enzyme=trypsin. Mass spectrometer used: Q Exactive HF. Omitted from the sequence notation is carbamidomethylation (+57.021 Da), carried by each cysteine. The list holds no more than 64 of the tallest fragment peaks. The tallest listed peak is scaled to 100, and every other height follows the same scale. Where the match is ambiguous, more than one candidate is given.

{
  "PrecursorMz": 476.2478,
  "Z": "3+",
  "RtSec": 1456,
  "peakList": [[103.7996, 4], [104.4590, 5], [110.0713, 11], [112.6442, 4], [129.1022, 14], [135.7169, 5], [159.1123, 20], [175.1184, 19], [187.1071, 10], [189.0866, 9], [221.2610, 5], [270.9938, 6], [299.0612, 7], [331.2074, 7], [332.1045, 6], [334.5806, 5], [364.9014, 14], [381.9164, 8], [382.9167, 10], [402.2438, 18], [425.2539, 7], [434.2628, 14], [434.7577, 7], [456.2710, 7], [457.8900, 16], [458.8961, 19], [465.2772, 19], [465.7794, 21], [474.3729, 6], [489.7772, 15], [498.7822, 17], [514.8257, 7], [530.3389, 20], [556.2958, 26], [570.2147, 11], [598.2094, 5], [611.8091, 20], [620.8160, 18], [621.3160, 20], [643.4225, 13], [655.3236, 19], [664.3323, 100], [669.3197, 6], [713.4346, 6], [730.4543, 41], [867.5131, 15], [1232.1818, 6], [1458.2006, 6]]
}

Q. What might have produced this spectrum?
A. VSEDEHSLKAGVR
How sure: 99%

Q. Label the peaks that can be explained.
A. 664.3323 y12++ | 730.4543 y7 | 556.2958 y10++ | 611.8091 y11-H2O++ | 530.3389 y5 | 159.1123 a2 | 621.3160 y11++ M+1 | 655.3236 y12-H2O++ | 175.1184 y1 | 620.8160 y11++ | 402.2438 y4 | 498.7822 y9++ | 489.7772 y9-H2O++ | 867.5131 y8 | 434.2628 y8++ | 643.4225 y6 | 110.0713 imm. H | 187.1071 b2 | 331.2074 y3 | 425.2539 y8-H2O++ | 713.4346 y7-NH3

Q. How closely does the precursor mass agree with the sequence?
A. Error +0.3 ppm vs. calculated m/z 476.2477.

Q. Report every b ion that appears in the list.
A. b2.

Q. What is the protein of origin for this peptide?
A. Catalase (BATR1942_17545, A0ABM5M350), residues 39 to 51.

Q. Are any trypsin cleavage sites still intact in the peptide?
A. Missed after K9; count 1.